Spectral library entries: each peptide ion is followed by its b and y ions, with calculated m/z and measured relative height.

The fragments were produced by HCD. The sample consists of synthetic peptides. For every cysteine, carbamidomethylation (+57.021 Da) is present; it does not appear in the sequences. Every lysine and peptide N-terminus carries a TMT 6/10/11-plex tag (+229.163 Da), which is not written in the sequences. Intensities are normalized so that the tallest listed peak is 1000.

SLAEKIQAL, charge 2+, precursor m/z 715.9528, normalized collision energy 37
132.10; 40 [y1] | 203.14; 20 [y2] | 317.20; 420 [b1] | 331.20; 20 [y3] | 430.29; 290 [b2] | 444.28; 10 [y4] | 494.32; 580 [b5^2] | 501.32; 220 [b3] | 550.86; 490 [b6^2] | 614.89; 1000 [b7^2]
630.37; 290 [b4] | 650.41; 420 [b8^2] | 801.54; 140 [y5] | 930.58; 70 [y6] | 987.62; 40 [b5] | 1001.62; 120 [y7] | 1100.71; 20 [b6] | 1114.70; 90 [y8]

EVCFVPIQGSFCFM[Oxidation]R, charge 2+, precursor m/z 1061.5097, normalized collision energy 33
175.12; 200 [y1] | 322.15; 10 [y2] | 359.21; 940 [b1] | 458.28; 540 [b2] | 469.22; 10 [y3] | 618.31; 610 [b3] | 629.25; 10 [y4] | 765.38; 750 [b4] | 864.45; 1000 [b5] | 920.38; 30 [y7]
961.50; 30 [b6] | 1074.59; 80 [b7] | 1202.64; 30 [b8] | 1258.57; 120 [y10] | 1346.70; 20 [b10] | 1357.64; 10 [y11]

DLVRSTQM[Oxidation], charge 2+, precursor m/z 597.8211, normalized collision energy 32
166.05; 420 [y1] | 294.11; 70 [y2] | 345.20; 440 [b1] | 357.23; 190 [b4^2] | 400.75; 170 [b5^2] | 451.27; 160 [b6^2] | 458.28; 280 [b2] | 515.30; 1000 [b7^2] | 737.36; 70 [y6] | 850.45; 260 [y7]
1029.59; 100 [b7]

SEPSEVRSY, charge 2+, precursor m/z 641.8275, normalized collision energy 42
182.08; 130 [y1] | 269.11; 140 [y2] | 317.20; 250 [b1] | 425.21; 80 [y3] | 446.24; 730 [b2] | 507.77; 140 [b7^2] | 524.28; 630 [y4] | 543.30; 80 [b3] | 551.29; 100 [b8^2] | 630.33; 310 [b4]
653.33; 30 [y5] | 740.36; 60 [y6] | 759.37; 1000 [b5] | 837.41; 800 [y7] | 858.44; 170 [b6] | 966.45; 90 [y8]

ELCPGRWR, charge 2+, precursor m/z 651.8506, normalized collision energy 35
175.12; 730 [y1] | 359.21; 1000 [b1] | 361.20; 260 [y2] | 471.76; 310 [b6^2] | 472.30; 530 [b2] | 472.75; 150 [y7^2] | 632.33; 850 [b3] | 671.37; 290 [y5] | 786.40; 290 [b5] | 831.40; 130 [y6]
944.49; 180 [y7]

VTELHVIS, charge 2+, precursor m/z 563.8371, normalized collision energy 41
110.07; 740 [immonium H] | 219.13; 10 [y2] | 329.24; 50 [b1] | 405.24; 150 [b5^2] | 430.29; 40 [b2] | 559.33; 690 [b3] | 672.41; 1000 [b4] | 809.47; 50 [b5]